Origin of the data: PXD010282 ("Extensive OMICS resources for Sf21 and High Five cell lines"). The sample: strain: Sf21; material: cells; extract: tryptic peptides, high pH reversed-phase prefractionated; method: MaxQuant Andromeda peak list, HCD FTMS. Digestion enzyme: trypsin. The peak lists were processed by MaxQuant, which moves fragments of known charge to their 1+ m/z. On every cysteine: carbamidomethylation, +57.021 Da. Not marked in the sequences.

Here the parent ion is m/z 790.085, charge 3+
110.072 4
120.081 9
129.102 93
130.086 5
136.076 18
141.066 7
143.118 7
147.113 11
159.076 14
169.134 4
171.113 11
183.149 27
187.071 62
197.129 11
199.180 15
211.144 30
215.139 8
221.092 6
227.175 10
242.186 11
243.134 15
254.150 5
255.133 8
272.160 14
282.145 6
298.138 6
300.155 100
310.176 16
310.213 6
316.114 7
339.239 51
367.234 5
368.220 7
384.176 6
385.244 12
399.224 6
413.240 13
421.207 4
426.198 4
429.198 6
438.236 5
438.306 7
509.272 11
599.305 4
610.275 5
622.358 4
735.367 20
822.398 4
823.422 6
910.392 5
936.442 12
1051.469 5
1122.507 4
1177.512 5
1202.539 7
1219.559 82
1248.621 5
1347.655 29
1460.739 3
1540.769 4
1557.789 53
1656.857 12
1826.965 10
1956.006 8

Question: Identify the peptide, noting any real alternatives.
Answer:
  GELLEGIVPLKPADNSPEAQYK (secure, 99%)

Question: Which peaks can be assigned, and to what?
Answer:
- y1-H2O, 129.10
- y1-NH3, 130.09
- Imm-Y, 136.08
- int(GI-CO), 143.12
- y1, 147.11
- a2, 159.08
- int(VP-CO), 169.13
- int(GI), 171.11
- int(PL-CO), 183.15
- b2, 187.07
- int(VP), 197.13
- int(LL-CO), 199.18
- int(PL), 211.14
- int(EL-CO), 215.14
- int(LL), 227.18
- int(LK), 242.19
- int(EL), 243.13
- a3, 272.16
- b3-H2O, 282.15
- int(PEA), 298.14
- b3, 300.16
- y2, 310.18
- int(IVP), 310.21
- int(PLK), 339.24
- int(GIVP), 367.23
- a4, 385.24
- int(EGIV), 399.22
- b4, 413.24
- y3-NH3, 421.21
- int(PEAQ), 426.20
- y3, 438.24
- int(VPLK), 438.31
- y4, 509.27
- b6, 599.31
- int(PLKPAD), 622.36
- y6, 735.37
- y7, 822.40
- y8, 936.44
- y9, 1051.47
- y10, 1122.51
- y11-NH3, 1202.54
- y11, 1219.56
- y12, 1347.66
- y13, 1460.74
- y14-NH3, 1540.77
- y14, 1557.79
- y15, 1656.86
- y17, 1826.97
- y18, 1956.01

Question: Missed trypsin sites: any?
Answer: The peptide contains none.

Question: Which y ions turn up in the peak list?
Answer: y1, y2, y3, y4, y6, y7, y8, y9, y10, y11, y12, y13, y14, y15, y17 and y18.

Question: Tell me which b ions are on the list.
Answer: b2, b3, b4 and b6.

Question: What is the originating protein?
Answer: Nucleolar complex protein 4 homolog (LOC118262295, A0A2H1WWW0, Spodoptera frugiperda), residues 59 to 80.